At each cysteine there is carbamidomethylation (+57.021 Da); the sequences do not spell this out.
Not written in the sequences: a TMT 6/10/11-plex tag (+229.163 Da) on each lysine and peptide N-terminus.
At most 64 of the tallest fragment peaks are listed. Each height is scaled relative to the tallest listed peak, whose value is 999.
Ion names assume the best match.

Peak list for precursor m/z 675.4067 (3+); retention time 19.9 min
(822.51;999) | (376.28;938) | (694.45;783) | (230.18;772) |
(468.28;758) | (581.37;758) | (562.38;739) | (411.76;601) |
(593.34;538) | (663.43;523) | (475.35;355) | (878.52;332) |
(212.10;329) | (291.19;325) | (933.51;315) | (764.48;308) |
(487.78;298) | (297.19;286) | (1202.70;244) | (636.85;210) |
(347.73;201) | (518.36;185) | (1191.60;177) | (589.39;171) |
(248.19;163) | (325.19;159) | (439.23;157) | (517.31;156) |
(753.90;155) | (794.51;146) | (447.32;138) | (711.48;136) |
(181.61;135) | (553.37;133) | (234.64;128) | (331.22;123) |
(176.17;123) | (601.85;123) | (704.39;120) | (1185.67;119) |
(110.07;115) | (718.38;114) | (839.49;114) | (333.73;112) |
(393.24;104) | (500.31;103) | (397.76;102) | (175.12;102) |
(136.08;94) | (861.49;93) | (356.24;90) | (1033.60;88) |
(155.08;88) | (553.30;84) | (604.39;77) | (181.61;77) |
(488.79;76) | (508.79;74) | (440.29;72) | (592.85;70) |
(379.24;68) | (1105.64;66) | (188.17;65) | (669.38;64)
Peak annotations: y1 = 376.28 | y2 = 475.35 | y3 = 562.38 | y4 = 663.43 | y5 = 764.48 | y6 = 878.52 | y9 = 1105.64 | y10 = 1202.70 | y10^2 = 601.85 | b1 = 331.22 | b2 = 468.28 | b2^2 = 234.64 | b3 = 581.37 | b3^2 = 291.19 | b4 = 694.45 | b4^2 = 347.73 | b5 = 822.51 | b5^2 = 411.76 | b7^2 = 488.79 | b8 = 1033.60 | b8^2 = 517.31 | y6-17 = 861.49 | y10-17 = 1185.67 | y10-18^2 = 592.85 | y10-17^2 = 593.34 | b8-17^2 = 508.79 | a2 = 440.29 | a3 = 553.37 | a5 = 794.51 | PG internal = 155.08 | PGG internal = 212.10 | PGGL internal = 325.19 | imm. H = 110.07
Best hit: THLLQPGGLNTTSVK
P(correct): 99%
PTMs: only the fixed ones; Formula: C84[13C]8H156N22[15N]2O26; Monoisotopic mass: 2023.1832 Da; Mass error: +7.5 ppm; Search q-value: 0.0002; Protein match: Putative periplasmic trehalase (treA, Q8XDH7); Taxon: Escherichia coli; Measured neutral mass: 2023.198 Da

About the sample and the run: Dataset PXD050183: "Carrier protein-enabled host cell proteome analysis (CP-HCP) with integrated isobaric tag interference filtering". Sample: Escherichia coli. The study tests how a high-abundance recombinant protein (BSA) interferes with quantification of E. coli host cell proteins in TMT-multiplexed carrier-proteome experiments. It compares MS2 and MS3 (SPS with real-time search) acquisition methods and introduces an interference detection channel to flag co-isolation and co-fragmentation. The sample: strain: DH5-alpha; material: cell lysate digest; medium: LB broth. The proteins were cleaved with trypsin. Tandem mass spectra were obtained on Orbitrap Fusion by means of HCD fragmentation.